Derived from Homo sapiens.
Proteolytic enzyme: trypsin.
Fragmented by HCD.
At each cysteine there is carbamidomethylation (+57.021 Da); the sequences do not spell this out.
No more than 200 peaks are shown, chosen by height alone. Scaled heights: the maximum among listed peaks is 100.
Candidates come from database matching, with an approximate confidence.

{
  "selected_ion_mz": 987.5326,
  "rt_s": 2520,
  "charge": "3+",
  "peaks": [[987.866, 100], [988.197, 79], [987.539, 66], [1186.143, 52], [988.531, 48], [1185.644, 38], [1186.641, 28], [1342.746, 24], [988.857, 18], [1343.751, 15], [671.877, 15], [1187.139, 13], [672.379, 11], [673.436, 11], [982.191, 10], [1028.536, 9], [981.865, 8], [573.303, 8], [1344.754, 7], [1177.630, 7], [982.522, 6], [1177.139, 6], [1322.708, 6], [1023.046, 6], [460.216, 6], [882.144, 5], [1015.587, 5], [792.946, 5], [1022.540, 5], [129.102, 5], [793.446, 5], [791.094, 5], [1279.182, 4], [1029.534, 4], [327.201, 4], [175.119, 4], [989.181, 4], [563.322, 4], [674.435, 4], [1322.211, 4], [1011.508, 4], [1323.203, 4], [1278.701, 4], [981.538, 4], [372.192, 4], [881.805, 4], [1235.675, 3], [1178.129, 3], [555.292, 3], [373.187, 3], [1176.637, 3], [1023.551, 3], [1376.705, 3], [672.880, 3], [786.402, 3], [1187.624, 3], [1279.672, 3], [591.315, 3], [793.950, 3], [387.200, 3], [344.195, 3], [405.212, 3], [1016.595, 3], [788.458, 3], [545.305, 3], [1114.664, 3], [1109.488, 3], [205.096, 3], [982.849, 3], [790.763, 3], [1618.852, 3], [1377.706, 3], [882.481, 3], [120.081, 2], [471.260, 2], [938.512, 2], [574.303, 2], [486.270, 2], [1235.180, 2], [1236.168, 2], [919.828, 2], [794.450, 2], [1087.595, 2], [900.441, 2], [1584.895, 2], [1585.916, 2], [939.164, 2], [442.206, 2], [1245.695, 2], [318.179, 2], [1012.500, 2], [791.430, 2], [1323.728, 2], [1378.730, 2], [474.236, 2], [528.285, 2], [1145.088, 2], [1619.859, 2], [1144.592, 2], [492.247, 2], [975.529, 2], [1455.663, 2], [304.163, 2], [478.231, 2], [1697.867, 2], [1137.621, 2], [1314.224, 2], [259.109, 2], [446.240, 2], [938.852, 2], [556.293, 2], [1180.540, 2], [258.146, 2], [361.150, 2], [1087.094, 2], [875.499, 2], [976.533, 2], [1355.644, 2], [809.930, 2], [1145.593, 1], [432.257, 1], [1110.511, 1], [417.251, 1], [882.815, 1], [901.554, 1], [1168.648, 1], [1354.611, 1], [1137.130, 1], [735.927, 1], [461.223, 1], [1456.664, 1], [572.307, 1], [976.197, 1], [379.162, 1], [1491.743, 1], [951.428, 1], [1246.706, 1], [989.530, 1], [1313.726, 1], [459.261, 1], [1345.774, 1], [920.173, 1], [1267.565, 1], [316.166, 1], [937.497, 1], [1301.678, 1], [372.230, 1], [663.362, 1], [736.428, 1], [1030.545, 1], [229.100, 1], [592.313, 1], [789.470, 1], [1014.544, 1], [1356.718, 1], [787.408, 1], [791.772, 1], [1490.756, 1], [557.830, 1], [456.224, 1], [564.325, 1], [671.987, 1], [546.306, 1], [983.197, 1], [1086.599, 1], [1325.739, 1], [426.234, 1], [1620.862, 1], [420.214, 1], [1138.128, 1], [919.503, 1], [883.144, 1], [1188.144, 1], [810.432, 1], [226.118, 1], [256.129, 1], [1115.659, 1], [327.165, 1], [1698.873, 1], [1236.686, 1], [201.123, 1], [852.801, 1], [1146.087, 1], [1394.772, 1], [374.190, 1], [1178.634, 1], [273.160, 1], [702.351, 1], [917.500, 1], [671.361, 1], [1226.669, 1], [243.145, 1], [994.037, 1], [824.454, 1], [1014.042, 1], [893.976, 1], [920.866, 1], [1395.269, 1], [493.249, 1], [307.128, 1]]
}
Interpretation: FGISSVPTKGLSSDNKPMVNLDKLKER - 0.99
Mods: none
Explained intensity: 80%
From protein: SAP domain-containing ribonucleoprotein (SARNP, P82979)
Location: 127-153
Precursor neutral mass: 2959.576 Da
Fragment annotation: imm F 120.08, y1 175.12, int(IS) 201.12, b2 205.10, int(PM) 229.10, int(NK) 243.15, int(KE) 258.15, y2 304.16, b3 318.18, int(PTK) 327.20, b4-18 387.20, b4 405.21, y3 432.26, b9^2 459.26, int(NLDK) 471.26, b5-18 474.24, b5 492.25, b5 iso1 493.25, y9^2 557.83, a6 563.32, a6 iso1 564.33, b6-18 573.30, b6-18 iso1 574.30, b6 591.32, b6 iso1 592.31, y11-17^2 663.36, y11^2 671.88, y11^2 iso1 672.38, y11^2 iso2 672.88, y5 673.44, y5 iso1 674.44, y12^2 735.93, y12^2 iso1 736.43, y6 788.46, y13^2 792.95, y13^2 iso1 793.45, y13^2 iso2 793.95, y13^2 iso3 794.45, b16^2 809.93, b16^2 iso1 810.43, y24^3 881.81, y24^3 iso1 882.14, y24^3 iso2 882.48, y24^3 iso3 882.82, y15^2 893.98, y7 901.55, b9 917.50, y25^3 919.50, y16^2 937.50, y26^3 938.51, y26^3 iso1 938.85, precursor-18^3 981.54, precursor-17^3 981.87, precursor-17^3 iso1 982.19, precursor-17^3 iso2 982.52, precursor-17^3 iso3 982.85, precursor^3 987.54, precursor^3 iso1 987.87, precursor^3 iso2 988.20, precursor^3 iso3 988.53, y17^2 994.04, y18-17^2 1014.04, y18-17^2 iso1 1014.54, y8 1015.59, y8 iso1 1016.60, y18^2 1022.54, y18^2 iso1 1023.05, y18^2 iso2 1023.55, y19^2 1086.60, y19^2 iso1 1087.09, b11 1087.60, y9 1114.66, y9 iso1 1115.66, y20^2 1137.13, b22^2 1144.59, b22^2 iso1 1145.09, b22^2 iso2 1145.59, b22^2 iso3 1146.09, y21-18^2 1176.64, y21-17^2 1177.14, y21^2 1185.64, y21^2 iso1 1186.14, y21^2 iso2 1186.64, y21^2 iso3 1187.14, y22-17^2 1226.67, y22^2 1235.18, y22^2 iso1 1235.68, y22^2 iso2 1236.17, y10 1245.70, y10 iso1 1246.71, y23^2 1278.70, y24^2 1322.21, y24^2 iso1 1322.71, y24^2 iso2 1323.20, y11-17 1325.74, y11 1342.75, y11 iso1 1343.75, y11 iso2 1344.75, b14 1376.71, b14 iso1 1377.71, y25^2 1378.73, b15 1490.76, y13 1584.90, b16 1618.85, b16 iso1 1619.86, b16 iso2 1620.86, b17-18 1697.87, b17-18 iso1 1698.87